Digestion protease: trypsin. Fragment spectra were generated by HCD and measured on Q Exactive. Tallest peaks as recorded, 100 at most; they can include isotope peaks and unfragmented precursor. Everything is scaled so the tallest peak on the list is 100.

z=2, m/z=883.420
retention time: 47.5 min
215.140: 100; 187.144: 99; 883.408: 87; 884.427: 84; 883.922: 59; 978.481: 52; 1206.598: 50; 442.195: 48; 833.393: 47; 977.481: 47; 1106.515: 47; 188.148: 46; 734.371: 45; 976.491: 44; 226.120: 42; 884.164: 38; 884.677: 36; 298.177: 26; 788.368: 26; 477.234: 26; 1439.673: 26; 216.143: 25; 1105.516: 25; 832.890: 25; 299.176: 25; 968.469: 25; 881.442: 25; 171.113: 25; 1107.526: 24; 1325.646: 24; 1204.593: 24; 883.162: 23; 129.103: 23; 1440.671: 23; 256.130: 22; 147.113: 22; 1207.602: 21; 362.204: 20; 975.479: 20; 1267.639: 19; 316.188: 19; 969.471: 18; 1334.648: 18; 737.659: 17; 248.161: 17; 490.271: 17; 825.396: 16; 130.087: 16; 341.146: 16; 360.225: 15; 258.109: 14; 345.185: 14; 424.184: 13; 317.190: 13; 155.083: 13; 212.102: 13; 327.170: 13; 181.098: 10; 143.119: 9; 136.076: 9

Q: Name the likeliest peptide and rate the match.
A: TPGAN[+0.9840]GGELSFGSIDNTK, probability 0.98

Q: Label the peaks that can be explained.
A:
* 129.10 = y(1)-H2O
* 130.09 = y(1)-NH3
* 147.11 = y(1)
* 171.11 = a(2)
* 181.10 = b(2)-H2O
* 226.12 = int PGA
* 248.16 = y(2)
* 256.13 = b(3)
* 327.17 = b(4)
* 341.15 = int PGAN[+0.9840]
* 362.20 = y(3)
* 424.18 = b(5)-H2O
* 442.20 = b(5)
* 477.23 = y(4)
* 734.37 = y(7)
* 832.89 = y(17)++
* 833.39 = y(17)++ iso1
* 881.44 = y(8)
* 968.47 = y(9)
* 969.47 = y(9) iso1
* 1267.64 = y(12)
* 1439.67 = y(14)
* 1440.67 = y(14) iso1

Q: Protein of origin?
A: Cathepsin D (ctsD, O76856), residues 209 to 226.

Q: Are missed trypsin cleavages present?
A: Missed cleavages: none.

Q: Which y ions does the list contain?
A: y1, y2, y3, y4, y7, y8, y9, y12, y14 and y17.